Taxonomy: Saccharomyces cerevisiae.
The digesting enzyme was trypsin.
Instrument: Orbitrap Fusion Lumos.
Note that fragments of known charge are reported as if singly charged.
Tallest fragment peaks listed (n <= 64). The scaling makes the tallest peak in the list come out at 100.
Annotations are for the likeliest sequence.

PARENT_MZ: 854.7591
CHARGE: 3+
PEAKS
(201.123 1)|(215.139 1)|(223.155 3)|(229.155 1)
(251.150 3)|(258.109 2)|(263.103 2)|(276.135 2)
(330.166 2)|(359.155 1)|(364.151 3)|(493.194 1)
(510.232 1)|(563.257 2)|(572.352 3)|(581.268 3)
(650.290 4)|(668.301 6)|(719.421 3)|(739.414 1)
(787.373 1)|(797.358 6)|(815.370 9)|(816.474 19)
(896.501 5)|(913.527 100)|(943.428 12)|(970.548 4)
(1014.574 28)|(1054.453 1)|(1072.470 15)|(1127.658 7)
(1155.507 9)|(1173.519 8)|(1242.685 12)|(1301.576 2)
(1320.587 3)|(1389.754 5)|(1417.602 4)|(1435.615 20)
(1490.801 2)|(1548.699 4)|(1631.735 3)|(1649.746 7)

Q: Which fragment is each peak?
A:
y5	572.352
y6 +F	719.421
y7 +P	816.474
y8 +P	913.527
y9 +T	1014.574
y10 +I	1127.658
y11 +D	1242.685
y12 +F	1389.754
y13 +T	1490.801
b2 +HI	251.150
b5 +DGS	510.232
b6 +A	581.268
b7 +S	668.301
b8 +F	815.370
b9 +Q	943.428
b10 +E	1072.470
b11 +T	1173.519
b12 +F	1320.587
b13 +D	1435.615
b14 +I	1548.699
b15 +T	1649.746
y8-NH3	896.501
b6-H2O	563.257
b7-H2O	650.290
b8-H2O	797.358
b10-H2O	1054.453
b11-H2O	1155.507
b13-H2O	1417.602
b15-H2O	1631.735
a2	223.155
a8	787.373
internal-IT	215.139
internal-QE	258.109
internal-FD	263.103
internal-FQ	276.135
internal-DIT	330.166
internal-QET	359.155
internal-TFD	364.151
internal-ETFD	493.194

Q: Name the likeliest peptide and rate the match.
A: HIDGSASFQETFDITPPFGQIVR
ID confidence: 99%
Lower-ranked matches: n/a

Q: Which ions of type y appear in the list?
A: y5, y6, y7, y8, y9, y10, y11, y12 and y13.

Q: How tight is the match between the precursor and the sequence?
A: Against the calculated m/z of 854.7590, the error is +0.2 ppm.

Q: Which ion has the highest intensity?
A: mz=913.527; ion=y8; description=the last 8 residues (PPFGQIVR), charge 1+

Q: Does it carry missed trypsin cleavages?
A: None were missed.